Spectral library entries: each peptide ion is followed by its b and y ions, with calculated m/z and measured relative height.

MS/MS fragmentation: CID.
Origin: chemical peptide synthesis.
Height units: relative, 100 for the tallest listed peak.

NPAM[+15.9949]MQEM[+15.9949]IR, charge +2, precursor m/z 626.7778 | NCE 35
(212.103;8) "b2";(283.140;6) "b3";(288.203;7) "y2";(412.194;4) "y6++";(430.175;11) "b4";(435.238;12) "y3";(485.711;5) "y7++";(521.230;26) "y8++";(561.216;19) "b5";(564.281;27) "y4";
(569.756;100) "y9++";(689.275;9) "b6";(692.340;27) "y5";(818.317;7) "b7";(823.380;44) "y6";(965.353;4) "b8";(970.415;46) "y7";(1041.453;10) "y8";(1078.437;10) "b9"

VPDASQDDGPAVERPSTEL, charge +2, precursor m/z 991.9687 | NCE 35
(312.155;2) "b3";(383.193;4) "b4";(470.225;3) "b5";(501.267;2) "y9++";(546.277;14) "y5";(598.283;5) "b6";(693.331;2) "y13++";(702.378;39) "y6";(713.310;19) "b7";(719.334;2) "b14++";
(757.360;2) "y14++";(767.860;3) "b15++";(800.876;3) "y15++";(811.376;6) "b16++";(828.337;64) "b8";(831.421;56) "y7";(836.395;3) "y16++";(861.900;12) "b17++";(885.358;9) "b9";(893.908;3) "y17++";
(926.421;45) "b18++";(930.489;28) "y8";(942.435;32) "y18++";(982.411;25) "b10";(1001.526;3) "y9";(1053.448;11) "b11";(1098.579;21) "y10";(1152.517;20) "b12";(1155.600;100) "y11";(1270.627;32) "y12";
(1281.559;13) "b13";(1385.654;22) "y13";(1437.661;24) "b14";(1513.713;9) "y14";(1600.745;15) "y15";(1671.782;5) "y16";(1786.809;5) "y17"

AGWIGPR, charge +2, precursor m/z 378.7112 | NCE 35
(129.066;1) "b2";(272.172;10) "y2";(315.145;91) "b3";(329.193;100) "y3";(343.193;2) "y6++";(428.229;49) "b4";(442.277;45) "y4";(485.251;7) "b5";(628.357;6) "y5";(685.378;3) "y6"

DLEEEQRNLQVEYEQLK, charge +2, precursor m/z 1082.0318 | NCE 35
(388.255;6) "y3";(517.298;9) "y4";(564.270;2) "b9++";(616.246;2) "b5";(628.299;4) "b10++";(677.833;5) "b11++";(680.361;28) "y5";(710.383;1) "y11++";(742.355;5) "b12++";(744.305;2) "b6";
(774.412;20) "y12++";(809.404;29) "y6";(823.886;3) "b13++";(838.934;13) "y13++";(888.408;3) "b14++";(900.406;11) "b7";(903.455;18) "y14++";(908.472;19) "y7";(952.437;3) "b15++";(967.976;5) "y15++";
(1008.979;12) "b16++";(1014.449;13) "b8";(1024.518;100) "y16++";(1036.531;8) "y8";(1127.533;26) "b9";(1149.615;6) "y9";(1255.591;50) "b10";(1263.658;8) "y10";(1354.660;64) "b11";(1419.759;5) "y11";
(1483.702;59) "b12";(1547.818;4) "y12";(1646.766;18) "b13";(1676.860;1) "y13";(1775.808;25) "b14";(1903.867;12) "b15"

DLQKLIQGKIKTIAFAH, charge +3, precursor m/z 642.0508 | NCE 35
(227.114;7) "y2";(229.118;5) "b2";(243.140;4) "b4++";(299.682;2) "b5++";(330.179;1) "y6++";(356.224;6) "b6++";(357.177;8) "b3";(374.182;10) "y3";(394.227;4) "y7++";(420.253;2) "b7++";
(445.219;6) "y4";(448.764;3) "b8++";(450.769;5) "y8++";(485.272;7) "b4";(512.811;7) "b9++";(514.816;6) "y9++";(543.327;16) "y10++";(558.303;11) "y5";(569.353;16) "b10++";(598.356;35) "b5";
(607.356;27) "y11++";(633.401;43) "b11++";(659.351;22) "y6";(663.898;24) "y12++";(683.924;8) "b12++";(711.440;18) "b6";(720.440;28) "y13++";(740.466;11) "b13++";(775.985;20) "b14++";(784.488;55) "y14++";
(787.446;21) "y7";(839.499;21) "b7";(848.517;19) "y15++";(849.519;20) "b15++";(885.038;100) "b16++";(896.520;5) "b8";(900.530;12) "y8";(905.059;2) "y16++";(1024.615;7) "b9";(1028.625;1) "y9";
(1085.647;4) "y10";(1137.699;5) "b10";(1213.705;2) "y11"

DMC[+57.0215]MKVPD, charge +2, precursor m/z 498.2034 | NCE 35
(229.634;2) "y4++";(231.098;66) "y2";(247.075;6) "b2";(330.166;6) "y3";(333.624;4) "b5++";(375.170;34) "y6++";(383.158;4) "b6++";(407.105;16) "b3";(431.685;12) "b7++";(440.690;11) "y7++";
(458.261;16) "y4";(538.146;12) "b4";(589.301;35) "y5";(666.241;12) "b5";(749.332;31) "y6";(765.309;100) "b6"

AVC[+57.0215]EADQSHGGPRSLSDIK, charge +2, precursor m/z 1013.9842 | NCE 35
(460.186;2) "b4";(531.223;1) "b5";(646.250;4) "b6";(662.372;3) "y6";(683.302;5) "b13++";(691.363;5) "y13++";(748.876;1) "y14++";(774.309;1) "b7";(783.360;2) "b15++";(784.395;5) "y15++";
(818.473;2) "y7";(826.876;1) "b16++";(848.916;4) "y16++";(861.341;2) "b8";(884.389;100) "b17++";(915.526;3) "y8";(928.931;5) "y17++";(940.931;21) "b18++";(972.547;3) "y9";(978.466;3) "y18++";
(998.400;4) "b9";(1029.569;7) "y10";(1055.421;3) "b10";(1112.443;2) "b11";(1166.628;4) "y11";(1253.660;4) "y12";(1365.596;4) "b13";(1381.718;10) "y13";(1496.745;2) "y14";(1565.713;2) "b15";
(1567.782;1) "y15";(1767.771;3) "b17"